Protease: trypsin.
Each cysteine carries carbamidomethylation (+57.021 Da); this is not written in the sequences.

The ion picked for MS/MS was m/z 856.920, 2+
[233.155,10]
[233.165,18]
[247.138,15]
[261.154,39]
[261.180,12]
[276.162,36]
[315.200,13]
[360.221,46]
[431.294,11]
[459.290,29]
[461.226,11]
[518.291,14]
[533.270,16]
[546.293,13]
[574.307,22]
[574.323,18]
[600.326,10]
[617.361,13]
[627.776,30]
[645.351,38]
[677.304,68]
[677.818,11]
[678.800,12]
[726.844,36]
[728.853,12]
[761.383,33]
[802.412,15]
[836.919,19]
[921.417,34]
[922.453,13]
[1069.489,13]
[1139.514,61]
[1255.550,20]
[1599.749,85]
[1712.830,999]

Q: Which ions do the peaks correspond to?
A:
276.16 → y2
761.38 → y7
921.42 → y8
1139.51 → y10
627.78 → y11++
677.30 → y12++
726.84 → y13++
1599.75 → y14
261.15 → b2
360.22 → b3
459.29 → b4
574.32 → b5
645.35 → b6
233.17 → a2
617.36 → a6
1712.83 → parent

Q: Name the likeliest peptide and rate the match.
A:
1. LFVVDAFCGANKDTR, probability 99%

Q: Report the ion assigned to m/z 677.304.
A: The signal at m/z 677.304 is annotated y12++: the last 12 residues (VDAFCGANKDTR), charge 2+.

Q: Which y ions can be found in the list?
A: y2, y7, y8, y10, y11, y12, y13 and y14.